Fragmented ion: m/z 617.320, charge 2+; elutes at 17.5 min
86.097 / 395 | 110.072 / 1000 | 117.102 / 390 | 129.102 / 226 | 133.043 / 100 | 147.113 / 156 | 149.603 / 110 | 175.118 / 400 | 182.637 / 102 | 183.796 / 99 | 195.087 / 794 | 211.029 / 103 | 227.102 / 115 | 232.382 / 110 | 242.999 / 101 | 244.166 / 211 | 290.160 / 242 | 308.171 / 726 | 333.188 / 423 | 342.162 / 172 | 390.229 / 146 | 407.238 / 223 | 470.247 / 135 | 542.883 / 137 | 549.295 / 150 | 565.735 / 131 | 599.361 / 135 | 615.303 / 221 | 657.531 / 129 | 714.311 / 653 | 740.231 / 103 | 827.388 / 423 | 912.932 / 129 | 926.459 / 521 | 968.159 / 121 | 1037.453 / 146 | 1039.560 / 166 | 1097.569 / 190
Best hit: HGIVLHEDSAR
Posterior probability: 0.99
Formula: C52H84N18O17
Calculated monoisotopic mass: 1232.6262 Da
Share of listed intensity explained: 61%
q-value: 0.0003
Observed mass: 1232.625 Da
Annotation:
86.097: immonium L/I
110.072: immonium H
175.118: y1
195.087: b2
290.160: b3-H2O
308.171: b3
333.188: y3
407.238: b4
714.311: y6
827.388: y7
926.459: y8
1039.560: y9

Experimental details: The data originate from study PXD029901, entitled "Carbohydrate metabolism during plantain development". Taxon: Musa AAB Group. Conditions of this sample: material: fruit pulp; extract: phenol extraction, ammonium acetate precipitation, tryptic digest. Enzymatic digestion was performed using trypsin. The mass spectrometer used for acquisition was Q Exactive.